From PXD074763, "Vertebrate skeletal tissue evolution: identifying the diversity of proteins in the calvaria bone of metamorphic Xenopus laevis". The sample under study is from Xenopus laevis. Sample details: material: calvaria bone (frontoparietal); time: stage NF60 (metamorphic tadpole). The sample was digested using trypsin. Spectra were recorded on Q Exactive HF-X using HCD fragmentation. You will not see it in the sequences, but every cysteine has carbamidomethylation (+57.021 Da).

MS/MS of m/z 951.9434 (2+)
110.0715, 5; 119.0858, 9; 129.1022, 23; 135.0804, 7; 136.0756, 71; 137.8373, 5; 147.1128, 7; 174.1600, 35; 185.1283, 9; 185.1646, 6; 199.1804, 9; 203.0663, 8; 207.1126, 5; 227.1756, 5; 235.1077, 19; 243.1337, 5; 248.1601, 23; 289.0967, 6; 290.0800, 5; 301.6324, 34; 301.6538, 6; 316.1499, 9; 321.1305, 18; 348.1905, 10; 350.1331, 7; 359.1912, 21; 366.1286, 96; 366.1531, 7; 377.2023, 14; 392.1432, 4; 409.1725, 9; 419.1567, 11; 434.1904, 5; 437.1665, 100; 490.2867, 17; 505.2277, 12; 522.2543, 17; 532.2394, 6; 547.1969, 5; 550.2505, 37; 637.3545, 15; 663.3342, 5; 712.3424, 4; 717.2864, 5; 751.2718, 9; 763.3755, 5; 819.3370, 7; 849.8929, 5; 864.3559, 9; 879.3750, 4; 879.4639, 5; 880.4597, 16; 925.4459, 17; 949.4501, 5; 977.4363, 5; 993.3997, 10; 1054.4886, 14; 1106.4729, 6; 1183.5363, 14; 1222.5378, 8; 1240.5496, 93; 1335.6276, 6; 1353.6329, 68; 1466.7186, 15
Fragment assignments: {"y1": 147.1128, "y2": 248.1601, "y3": 377.2023, "y4": 490.2867, "y5": 637.3545, "y7": 925.4459, "y8": 1054.4886, "y9": 1183.5363, "y10": 1240.5496, "y11": 1353.6329, "y12": 1466.7186, "b2": 203.0663, "b3": 366.1286, "b4": 437.1665, "b5": 550.2505, "b6": 663.3342, "y1-H2O": 129.1022, "y3-H2O": 359.1912, "y10-H2O": 1222.5378, "y11-H2O": 1335.6276, "b4-H2O": 419.1567, "b5-H2O": 532.2394, "a4": 409.1725, "a5": 522.2543, "AI internal": 185.1283, "IL-CO internal": 199.1804, "YA-CO internal": 207.1126, "IL internal": 227.1756, "YA internal": 235.1077, "IE internal": 243.1337, "CQ internal": 289.0967, "EC internal": 290.0800, "YAI internal": 348.1905, "DYA internal": 350.1331, "immonium Y": 136.0756}
Plausible peptides: {"SDYAILGEECQFIETK": "secure"}
Formula: C83H127N19O30S | Calculated mass: 1901.8717 Da | Error: +0.3 ppm | Matched intensity: 75% | Source protein: T-kininogen 1 isoform X1 (kng1.S, A0A8J1KTU5) | Neutral mass: 1901.872 Da | Stretches of unproven order: S1-D2, C10-Q11